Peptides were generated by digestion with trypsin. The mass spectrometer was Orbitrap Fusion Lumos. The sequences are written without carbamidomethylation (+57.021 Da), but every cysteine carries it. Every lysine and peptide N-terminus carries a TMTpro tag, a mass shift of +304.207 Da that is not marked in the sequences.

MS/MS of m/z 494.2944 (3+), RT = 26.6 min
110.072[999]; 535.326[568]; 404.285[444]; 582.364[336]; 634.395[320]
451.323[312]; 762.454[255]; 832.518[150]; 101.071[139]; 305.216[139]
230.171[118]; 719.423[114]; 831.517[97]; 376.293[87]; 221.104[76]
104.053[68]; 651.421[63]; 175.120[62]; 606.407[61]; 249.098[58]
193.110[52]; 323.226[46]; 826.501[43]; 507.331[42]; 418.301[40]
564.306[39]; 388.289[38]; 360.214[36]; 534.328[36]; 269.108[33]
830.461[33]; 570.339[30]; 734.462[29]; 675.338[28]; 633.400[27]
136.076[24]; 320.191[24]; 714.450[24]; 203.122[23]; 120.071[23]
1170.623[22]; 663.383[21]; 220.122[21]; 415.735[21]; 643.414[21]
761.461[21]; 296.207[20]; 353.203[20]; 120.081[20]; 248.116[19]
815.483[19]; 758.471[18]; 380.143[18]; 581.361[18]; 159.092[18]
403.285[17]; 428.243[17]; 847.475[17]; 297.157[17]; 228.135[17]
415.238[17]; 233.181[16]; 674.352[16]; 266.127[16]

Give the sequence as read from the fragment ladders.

Precursor record: m/z 494.2944 | charge 3+ | neutral mass 1479.861 Da.

Reading the y ions from the C-terminus, with water plus a proton (19.018) as the start:
y1 451.323: +432.305 = K(+304.21)
y2 582.364: +131.041 = M
y3 719.423: +137.059 = H
y4 847.475: +128.052 = Q
Last y ion to MH+: 633.39 = a stretch that the mass alone does not identify

b ladder (N-terminus first), start = proton (1.007):
b1 404.285: +403.278 = V with the terminal +304.21
b2 535.326: +131.041 = M
b3 634.395: +99.069 = V
b4 762.454: +128.059 = Q
Between the last b ion and the whole peptide (MH+ - H2O): 700.40 = a stretch that the mass alone does not identify

The matching sequence is VMVQHMK, which has a calculated mass of 1479.855 Da.

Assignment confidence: 99%
Ion assignments:
ion	m/z
y1	451.323
y2	582.364
y3	719.423
y3^2	360.214
y4	847.475
b1	404.285
b2	535.326
b3	634.395
b4	762.454
y4-17	830.461
y4-17^2	415.735
a1	376.293
a2	507.331
a4	734.462
internal VQ	228.135
internal QH	266.127
internal HM	269.108
imm(Q)	101.071
imm(M)	104.053
imm(H)	110.072
cleaved tag	305.216